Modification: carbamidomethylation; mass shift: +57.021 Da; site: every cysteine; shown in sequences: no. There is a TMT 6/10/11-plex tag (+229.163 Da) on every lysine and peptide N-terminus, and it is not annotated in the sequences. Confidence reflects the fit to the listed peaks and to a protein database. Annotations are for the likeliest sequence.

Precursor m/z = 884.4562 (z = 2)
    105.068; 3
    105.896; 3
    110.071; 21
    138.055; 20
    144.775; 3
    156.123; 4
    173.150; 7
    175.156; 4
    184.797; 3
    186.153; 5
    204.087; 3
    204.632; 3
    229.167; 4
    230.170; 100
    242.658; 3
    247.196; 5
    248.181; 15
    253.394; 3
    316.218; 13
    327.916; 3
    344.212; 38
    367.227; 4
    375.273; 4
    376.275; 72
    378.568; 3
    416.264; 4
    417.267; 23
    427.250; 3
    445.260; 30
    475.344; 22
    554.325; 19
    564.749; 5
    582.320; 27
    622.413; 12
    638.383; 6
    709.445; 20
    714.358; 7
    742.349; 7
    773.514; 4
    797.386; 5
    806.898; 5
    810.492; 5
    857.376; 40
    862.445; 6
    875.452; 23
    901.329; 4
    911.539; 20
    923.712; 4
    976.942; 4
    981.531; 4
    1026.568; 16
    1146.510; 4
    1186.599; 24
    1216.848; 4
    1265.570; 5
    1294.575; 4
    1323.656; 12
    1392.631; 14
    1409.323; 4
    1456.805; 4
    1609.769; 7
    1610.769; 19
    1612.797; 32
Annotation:
110.071 imm. H
230.170 whole tag
316.218 a1
344.212 b1
376.275 y1
417.267 a2
427.250 b2-H2O
445.260 b2
475.344 y2
554.325 a3
564.749 b8-H2O++
582.320 b3
622.413 y3
709.445 y4
714.358 a4
742.349 b4
810.492 y5
857.376 b5
875.452 precursor-H2O++
911.539 y6
1026.568 y7
1146.510 b8
1186.599 y8
1323.656 y9
1392.631 b10
First choice: NTHCDTTSFVK [0.99]
Calculated mass: 1766.9027 Da
Precursor mass error: -2.8 ppm
Explained intensity: 72%
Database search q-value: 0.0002
Protein: Complement C3 (LOC100700974, A0A669DMD7)
Protein's organism: Oreochromis niloticus

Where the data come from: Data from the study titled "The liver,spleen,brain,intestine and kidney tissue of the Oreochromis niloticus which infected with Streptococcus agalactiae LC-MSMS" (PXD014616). Organism(s): Oreochromis niloticus niloticus. Protein cleavage by trypsin. Spectra were recorded on Q Exactive using HCD fragmentation.